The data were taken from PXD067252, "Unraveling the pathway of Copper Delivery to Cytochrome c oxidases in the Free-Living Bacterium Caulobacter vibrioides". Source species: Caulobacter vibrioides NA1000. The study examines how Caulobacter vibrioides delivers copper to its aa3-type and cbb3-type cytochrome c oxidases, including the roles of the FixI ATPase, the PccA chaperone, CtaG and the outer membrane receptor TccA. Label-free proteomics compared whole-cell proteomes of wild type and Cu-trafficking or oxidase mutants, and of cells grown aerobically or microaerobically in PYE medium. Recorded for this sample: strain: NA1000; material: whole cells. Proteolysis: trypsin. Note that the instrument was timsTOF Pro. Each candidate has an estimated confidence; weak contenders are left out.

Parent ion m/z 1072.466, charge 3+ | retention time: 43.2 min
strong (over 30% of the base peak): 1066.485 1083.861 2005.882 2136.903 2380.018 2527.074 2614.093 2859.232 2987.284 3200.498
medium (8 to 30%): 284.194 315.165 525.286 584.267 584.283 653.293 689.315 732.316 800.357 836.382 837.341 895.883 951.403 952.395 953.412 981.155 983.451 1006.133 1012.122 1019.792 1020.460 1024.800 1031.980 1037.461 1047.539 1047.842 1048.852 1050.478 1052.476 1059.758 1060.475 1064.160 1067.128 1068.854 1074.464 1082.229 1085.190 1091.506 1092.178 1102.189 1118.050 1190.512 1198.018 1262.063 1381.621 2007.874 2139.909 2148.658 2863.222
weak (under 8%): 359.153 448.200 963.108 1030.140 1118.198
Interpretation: EVEPFSFGWMPTSGPHEIYYEEC[Carbamidomethyl]GNPR 0.90
Mods: carbamidomethylation on C23
Calculated monoisotopic mass: 3214.3801 Da
Backbone bonds with an ion: 8 of 26
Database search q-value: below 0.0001
From protein: Proline iminopeptidase (CCNA_01285, A0A0H3C7R9)
Taxon: Caulobacter vibrioides
Precursor neutral mass: 3214.376 Da
Order taken from the database: E1-V2, P4-F5, G8-W9, P11-E21, E22-R27
Peaks accounted for: 584.267 -> b5-H2O, 689.315 -> b6, 732.316 -> y6, 836.382 -> b7, 895.883 -> y15-NH3^2, 953.412 -> y24^3, 1190.512 -> y20^2, 2005.882 -> y17, 2136.903 -> y18, 2380.018 -> y20, 2527.074 -> y21, 2614.093 -> y22, 2987.284 -> y25